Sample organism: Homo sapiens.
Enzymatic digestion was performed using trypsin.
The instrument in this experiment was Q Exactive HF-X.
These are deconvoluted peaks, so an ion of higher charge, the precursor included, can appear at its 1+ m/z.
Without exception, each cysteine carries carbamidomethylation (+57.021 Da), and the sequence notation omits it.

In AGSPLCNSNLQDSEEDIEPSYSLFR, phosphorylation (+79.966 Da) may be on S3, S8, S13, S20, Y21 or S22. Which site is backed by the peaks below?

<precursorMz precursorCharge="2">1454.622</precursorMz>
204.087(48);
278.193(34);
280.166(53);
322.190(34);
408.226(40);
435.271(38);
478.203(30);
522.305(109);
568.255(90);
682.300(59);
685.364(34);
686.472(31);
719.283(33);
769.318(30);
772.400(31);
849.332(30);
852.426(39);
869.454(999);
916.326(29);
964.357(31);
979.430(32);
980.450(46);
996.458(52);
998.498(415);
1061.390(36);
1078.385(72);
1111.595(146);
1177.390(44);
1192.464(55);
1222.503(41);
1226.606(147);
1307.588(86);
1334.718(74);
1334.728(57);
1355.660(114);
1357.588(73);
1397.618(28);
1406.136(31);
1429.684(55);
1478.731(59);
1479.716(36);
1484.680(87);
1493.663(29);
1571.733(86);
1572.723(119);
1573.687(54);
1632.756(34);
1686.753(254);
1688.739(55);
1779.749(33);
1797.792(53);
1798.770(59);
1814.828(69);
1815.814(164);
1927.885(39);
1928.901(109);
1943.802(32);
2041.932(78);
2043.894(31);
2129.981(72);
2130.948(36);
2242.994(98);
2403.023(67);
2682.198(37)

A modification at S3 accounts for y19 at 2242.994 and y20 at 2403.023, whereas one at S8 does not. Evidence: y13 at 1571.733, y14 at 1686.753 and y19 at 2242.994. Fits S3. Does not fit S13. Ion evidence (y7 at 869.454, y8 at 998.498 and y14 at 1686.753) fits S3, not S20. The site turns out to be S3: AGS(ph)PLCNSNLQDSEEDIEPSYSLFR.

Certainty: 0.99
Interpreted peaks:
mz,ion
322.190,y2
408.226,b5-H3PO4
435.271,y3
522.305,y4
568.255,b6-H3PO4
682.300,b7-H3PO4
685.364,y5
769.318,b8-H3PO4
772.400,y6
852.426,y7-NH3
869.454,y7
996.458,b10-H3PO4
998.498,y8
1111.595,y9
1222.503,b11
1226.606,y10
1355.660,y11
1484.680,y12
1571.733,y13
1572.723,y13 M+1
1686.753,y14
1797.792,y15-NH3
1814.828,y15
1927.885,y16
2041.932,y17
2242.994,y19
2403.023,y20
2682.198,y23-H3PO4